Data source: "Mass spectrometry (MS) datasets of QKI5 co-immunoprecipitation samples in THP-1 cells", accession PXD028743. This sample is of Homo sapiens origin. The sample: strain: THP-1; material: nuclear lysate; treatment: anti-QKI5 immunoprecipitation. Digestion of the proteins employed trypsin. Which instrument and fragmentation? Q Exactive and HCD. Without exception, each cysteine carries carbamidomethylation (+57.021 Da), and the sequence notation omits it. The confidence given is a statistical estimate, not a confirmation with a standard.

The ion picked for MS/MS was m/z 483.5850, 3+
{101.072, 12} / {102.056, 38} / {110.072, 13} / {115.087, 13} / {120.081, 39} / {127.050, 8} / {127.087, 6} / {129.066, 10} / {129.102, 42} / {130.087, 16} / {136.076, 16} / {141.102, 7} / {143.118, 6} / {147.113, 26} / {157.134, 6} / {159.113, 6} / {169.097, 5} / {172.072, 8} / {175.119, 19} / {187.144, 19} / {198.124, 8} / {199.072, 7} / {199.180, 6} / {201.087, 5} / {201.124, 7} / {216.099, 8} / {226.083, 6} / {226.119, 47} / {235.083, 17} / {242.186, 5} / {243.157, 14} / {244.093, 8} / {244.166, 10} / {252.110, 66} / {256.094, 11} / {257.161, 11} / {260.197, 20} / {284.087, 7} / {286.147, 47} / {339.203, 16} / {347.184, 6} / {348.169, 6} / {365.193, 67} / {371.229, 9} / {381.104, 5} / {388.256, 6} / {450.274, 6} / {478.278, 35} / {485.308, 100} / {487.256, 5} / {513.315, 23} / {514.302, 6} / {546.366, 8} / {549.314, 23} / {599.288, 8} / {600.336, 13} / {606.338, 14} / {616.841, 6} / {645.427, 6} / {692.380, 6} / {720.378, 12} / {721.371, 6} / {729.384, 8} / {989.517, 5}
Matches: {"NHILAGNEDPQLK": 0.99}
Mods: none
Molecular formula: C62H101N19O21
Calculated monoisotopic mass: 1447.7419 Da
Precursor mass error: -6.0 ppm
Backbone bonds with an ion: 11 of 12
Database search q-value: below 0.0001
Taxon: Homo sapiens
Measured neutral mass: 1447.733 Da
Fragment annotation:
{101.072, 12} <Imm-Q> / {102.056, 38} <Imm-E> / {110.072, 13} <Imm-H> / {115.087, 13} <none> / {120.081, 39} <none> / {127.050, 8} <none> / {127.087, 6} <none> / {129.066, 10} <AG internal> / {129.102, 42} <y1-H2O+> / {130.087, 16} <y1-NH3+> / {136.076, 16} <none> / {141.102, 7} <none> / {143.118, 6} <none> / {147.113, 26} <y1+> / {157.134, 6} <none> / {159.113, 6} <none> / {169.097, 5} <none> / {172.072, 8} <GN internal> / {175.119, 19} <none> / {187.144, 19} <none> / {198.124, 8} <PQ-CO internal> / {199.072, 7} <none> / {199.180, 6} <none> / {201.087, 5} <none> / {201.124, 7} <none> / {216.099, 8} <NE-CO internal> / {226.083, 6} <NE-H2O internal> / {226.119, 47} <PQ internal> / {235.083, 17} <b2-NH3+> / {242.186, 5} <y2-H2O+> / {243.157, 14} <y4++> / {244.093, 8} <NE internal> / {244.166, 10} <none> / {252.110, 66} <b2+> / {256.094, 11} <none> / {257.161, 11} <none> / {260.197, 20} <y2+> / {284.087, 7} <none> / {286.147, 47} <none> / {339.203, 16} <PQL internal> / {347.184, 6} <b3-H2O+> / {348.169, 6} <b3-NH3+> / {365.193, 67} <b3+> / {371.229, 9} <y3-NH3+> / {381.104, 5} <none> / {388.256, 6} <y3+> / {450.274, 6} <none> / {478.278, 35} <b4+> / {485.308, 100} <y4+> / {487.256, 5} <none> / {513.315, 23} <none> / {514.302, 6} <none> / {546.366, 8} <none> / {549.314, 23} <b5+> / {599.288, 8} <none> / {600.336, 13} <y5+> / {606.338, 14} <b6+> / {616.841, 6} <none> / {645.427, 6} <none> / {692.380, 6} <a7+> / {720.378, 12} <b7+> / {721.371, 6} <none> / {729.384, 8} <y6+> / {989.517, 5} <none>